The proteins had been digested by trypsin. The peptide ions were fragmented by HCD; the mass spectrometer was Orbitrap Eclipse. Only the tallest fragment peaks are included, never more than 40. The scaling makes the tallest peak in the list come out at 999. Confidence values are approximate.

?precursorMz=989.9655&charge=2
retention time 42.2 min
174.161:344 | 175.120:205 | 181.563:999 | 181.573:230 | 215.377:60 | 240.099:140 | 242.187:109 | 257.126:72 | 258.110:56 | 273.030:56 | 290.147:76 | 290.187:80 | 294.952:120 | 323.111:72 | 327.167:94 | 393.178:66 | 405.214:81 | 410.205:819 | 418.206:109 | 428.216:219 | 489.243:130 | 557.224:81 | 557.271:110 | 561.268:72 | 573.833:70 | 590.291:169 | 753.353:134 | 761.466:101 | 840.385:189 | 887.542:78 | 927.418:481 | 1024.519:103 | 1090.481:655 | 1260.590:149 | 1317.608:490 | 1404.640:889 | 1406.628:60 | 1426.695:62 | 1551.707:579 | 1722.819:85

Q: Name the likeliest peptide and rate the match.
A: EQK(ac)FSGK(ac)YSSYTAQDR (prob. 90%)

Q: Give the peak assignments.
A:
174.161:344 unknown | 175.120:205 y1 | 181.563:999 unknown | 181.573:230 unknown | 215.377:60 unknown | 240.099:140 b2-H2O | 242.187:109 unknown | 257.126:72 unknown | 258.110:56 b2 | 273.030:56 unknown | 290.147:76 y2 | 290.187:80 unknown | 294.952:120 unknown | 323.111:72 unknown | 327.167:94 unknown | 393.178:66 unknown | 405.214:81 int K(ac)FS | 410.205:819 b3-H2O | 418.206:109 y3 | 428.216:219 b3 | 489.243:130 y4 | 557.224:81 unknown | 557.271:110 b4-H2O | 561.268:72 b9-H2O 2+ | 573.833:70 unknown | 590.291:169 y5 | 753.353:134 y6 | 761.466:101 unknown | 840.385:189 y7 | 887.542:78 unknown | 927.418:481 y8 | 1024.519:103 unknown | 1090.481:655 y9 | 1260.590:149 y10 | 1317.608:490 y11 | 1404.640:889 y12 | 1406.628:60 unknown | 1426.695:62 unknown | 1551.707:579 y13 | 1722.819:85 unknown

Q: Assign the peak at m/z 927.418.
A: At m/z 927.418 the ion is y8, which denotes the last 8 residues (SSYTAQDR), charge 1+.